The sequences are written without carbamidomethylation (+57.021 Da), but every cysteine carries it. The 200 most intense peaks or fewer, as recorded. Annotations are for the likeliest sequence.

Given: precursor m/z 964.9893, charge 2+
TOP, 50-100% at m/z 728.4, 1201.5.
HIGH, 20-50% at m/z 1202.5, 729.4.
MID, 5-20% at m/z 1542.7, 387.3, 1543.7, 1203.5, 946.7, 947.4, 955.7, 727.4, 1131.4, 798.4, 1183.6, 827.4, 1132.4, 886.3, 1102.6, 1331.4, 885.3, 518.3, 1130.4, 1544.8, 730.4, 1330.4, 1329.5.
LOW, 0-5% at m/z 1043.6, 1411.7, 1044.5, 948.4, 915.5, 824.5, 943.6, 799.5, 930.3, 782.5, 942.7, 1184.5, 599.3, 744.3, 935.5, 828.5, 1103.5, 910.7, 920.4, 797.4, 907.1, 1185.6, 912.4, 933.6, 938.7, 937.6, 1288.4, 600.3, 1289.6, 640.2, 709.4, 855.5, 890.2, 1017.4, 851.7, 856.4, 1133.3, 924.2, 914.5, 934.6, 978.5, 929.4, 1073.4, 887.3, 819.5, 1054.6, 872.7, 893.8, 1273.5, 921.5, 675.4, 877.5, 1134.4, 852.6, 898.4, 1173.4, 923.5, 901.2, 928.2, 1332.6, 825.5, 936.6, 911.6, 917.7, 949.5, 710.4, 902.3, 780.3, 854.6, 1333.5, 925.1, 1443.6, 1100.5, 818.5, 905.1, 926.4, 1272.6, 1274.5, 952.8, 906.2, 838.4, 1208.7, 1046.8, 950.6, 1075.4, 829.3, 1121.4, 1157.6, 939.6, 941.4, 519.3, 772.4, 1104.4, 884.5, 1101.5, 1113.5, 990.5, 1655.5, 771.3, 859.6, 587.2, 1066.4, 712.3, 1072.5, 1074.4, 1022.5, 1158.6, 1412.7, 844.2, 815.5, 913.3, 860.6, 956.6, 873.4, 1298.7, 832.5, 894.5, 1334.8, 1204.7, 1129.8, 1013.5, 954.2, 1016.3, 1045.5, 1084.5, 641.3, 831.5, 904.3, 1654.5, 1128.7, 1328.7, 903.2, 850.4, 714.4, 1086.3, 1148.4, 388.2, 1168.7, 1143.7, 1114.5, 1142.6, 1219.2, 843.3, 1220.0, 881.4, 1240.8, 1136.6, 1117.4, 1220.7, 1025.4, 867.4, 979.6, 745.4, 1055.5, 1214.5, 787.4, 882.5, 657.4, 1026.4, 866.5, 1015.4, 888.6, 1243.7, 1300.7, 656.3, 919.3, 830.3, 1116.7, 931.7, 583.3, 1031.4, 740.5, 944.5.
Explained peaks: {"387.3": "y3", "518.3": "y4", "728.4": "y6", "827.4": "y7", "898.4": "y8", "797.4": "b8", "1102.6": "b11", "1201.5": "b12", "1411.7": "b14", "1542.7": "b15", "1183.6": "b12-H2O", "955.7": "parent-H2O^2", "388.2": "y3 iso1", "519.3": "y4 iso1", "729.4": "y6 iso1", "828.5": "y7 iso1", "1103.5": "b11 iso1", "1184.5": "b12-H2O iso1", "1202.5": "b12 iso1", "1412.7": "b14 iso1", "1543.7": "b15 iso1"}
Proposed peptide: ALIEGIEASM(+15.99)AVPLMPDR (prob. 0.99)
Explained intensity: 44%
Cleavages seen: 6 of 17
Observed mass: 1927.964 Da
Residues whose order the peaks leave open: A1-A8, S9-M10, P13-L14, P16-R18

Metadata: Proteins were digested with trypsin. Spectra from LTQ Orbitrap Velos. Fragment tolerance: 0.5 m/z.